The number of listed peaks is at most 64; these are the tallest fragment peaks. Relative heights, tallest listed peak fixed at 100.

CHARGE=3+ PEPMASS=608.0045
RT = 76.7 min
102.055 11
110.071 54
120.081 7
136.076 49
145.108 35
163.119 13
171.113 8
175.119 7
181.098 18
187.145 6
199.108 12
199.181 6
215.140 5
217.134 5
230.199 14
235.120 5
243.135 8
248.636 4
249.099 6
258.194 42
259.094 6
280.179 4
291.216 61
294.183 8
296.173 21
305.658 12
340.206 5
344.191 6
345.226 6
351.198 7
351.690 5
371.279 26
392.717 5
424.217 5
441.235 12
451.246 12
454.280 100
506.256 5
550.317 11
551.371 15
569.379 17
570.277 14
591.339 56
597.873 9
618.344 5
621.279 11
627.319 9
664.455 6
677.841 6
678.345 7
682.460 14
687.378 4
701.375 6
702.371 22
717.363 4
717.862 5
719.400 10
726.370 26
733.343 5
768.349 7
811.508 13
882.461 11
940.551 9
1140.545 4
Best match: [iTRAQ4plex]-IIPTLEEYQHYK[iTRAQ4plex] (prob. 0.99)
Modified residues: an iTRAQ 4-plex tag on the N-terminus and an iTRAQ 4-plex tag on K12 | Chemical formula: C80[13C]6H132N18[15N]2O23 | Monoisotopic mass: 1820.9916 Da | Mass error: +0.0 ppm | Intensity explained: 81% | Protein: Isoform 3 of Heterogeneous nuclear ribonucleoprotein K (HNRNPK, P61978-3) | Organism: Homo sapiens
Identified fragments: 102.055 (Imm-E), 110.071 (Imm-H), 136.076 (Imm-Y), 145.108 (whole tag), 171.113 (internal-PT-28), 181.098 (internal-PT-18), 187.145 (internal-TL-28), 199.108 (internal-PT), 215.140 (internal-TL), 230.199 (a1), 243.135 (internal-LE), 258.194 (b1), 259.094 (internal-EE), 291.216 (y1), 296.173 (y3^2), 351.690 (y4-17^2), 371.279 (b2), 441.235 (internal-PTLE), 454.280 (y2), 506.256 (y6^2), 551.371 (b4-18), 569.379 (b4), 570.277 (internal-PTLEE), 591.339 (y3), 627.319 (y8^2), 664.455 (b5-18), 677.841 (y9^2), 678.345 (y9^2 M+1), 682.460 (b5), 702.371 (y4-17), 717.363 (y10-18^2), 717.862 (y10-17^2), 719.400 (y4), 726.370 (y10^2), 733.343 (internal-PTLEEY), 811.508 (b6), 882.461 (y5), 940.551 (b7), 1140.545 (y7)

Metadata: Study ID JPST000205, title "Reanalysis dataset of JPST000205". Species sampled: Homo sapiens. The sample: strain: HCT116; material: cells; health: colorectal cancer; itraq mix: metastatic clone (116, 117) vs non-metastatic parent clone (114, 115). For digestion, trypsin was used. Data were collected on LTQ Orbitrap Velos.